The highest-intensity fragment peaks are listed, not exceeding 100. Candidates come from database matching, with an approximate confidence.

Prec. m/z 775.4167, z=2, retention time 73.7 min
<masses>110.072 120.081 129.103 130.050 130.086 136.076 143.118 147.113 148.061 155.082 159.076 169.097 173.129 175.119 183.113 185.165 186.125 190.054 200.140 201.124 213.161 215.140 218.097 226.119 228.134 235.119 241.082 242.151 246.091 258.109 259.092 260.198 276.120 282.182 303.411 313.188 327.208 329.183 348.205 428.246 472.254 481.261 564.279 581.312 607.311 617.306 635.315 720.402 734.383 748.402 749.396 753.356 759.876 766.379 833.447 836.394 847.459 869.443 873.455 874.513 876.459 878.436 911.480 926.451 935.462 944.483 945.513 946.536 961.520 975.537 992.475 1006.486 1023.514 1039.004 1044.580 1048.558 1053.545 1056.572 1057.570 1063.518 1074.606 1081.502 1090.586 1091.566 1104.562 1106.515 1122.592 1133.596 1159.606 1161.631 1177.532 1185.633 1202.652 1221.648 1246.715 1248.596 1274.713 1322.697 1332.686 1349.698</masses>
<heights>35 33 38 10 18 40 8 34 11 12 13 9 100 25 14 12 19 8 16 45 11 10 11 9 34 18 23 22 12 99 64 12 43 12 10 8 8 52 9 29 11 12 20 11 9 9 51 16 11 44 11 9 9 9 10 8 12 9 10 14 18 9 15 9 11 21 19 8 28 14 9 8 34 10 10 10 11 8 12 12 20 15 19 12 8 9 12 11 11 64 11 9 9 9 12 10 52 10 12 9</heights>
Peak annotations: 173.129 a2, 258.109 y2-H2O, 1161.631 b11, 259.092 y2-NH3, 1274.713 b12, 329.183 b3, 635.315 int(PHITDA), 201.124 b2, 276.120 y2, 110.072 imm(H), 228.134 int(VQ), 1023.514 y9, 428.246 b4, 242.151 int(IQ), 564.279 int(PHITD), 1090.586 b10, 235.119 int(PH), 200.140 int(VQ-CO), 874.513 b8, 183.113 b2-H2O, 1122.592 y10, 1332.686 y12-NH3, 1246.715 a12, 148.061 y1, 581.312 b11++, 130.050 y1-H2O, 215.140 int(IT), 1349.698 y12, 348.205 int(PHI), 926.451 y8, 1221.648 y11, 313.188 int(AIQ), 1006.486 y9-NH3, 1104.562 y10-H2O
Suggested sequence: TVQVVPHITDAIQE
Match confidence: confident
Other possibilities: none
Modified residues: none | Matched intensity: 51% | Taxon: Homo sapiens | Specificity: one end was not made by the enzyme | Order taken from the database: T1-V2, H7-I8, T9-D10

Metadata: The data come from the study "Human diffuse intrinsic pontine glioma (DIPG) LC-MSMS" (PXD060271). Origin (species): Homo sapiens. Conditions of this sample: material: cells; extract: anti-Flag immunoprecipitation. Enzyme: trypsin. Fragmentation was carried out by HCD, with Q Exactive HF as the instrument.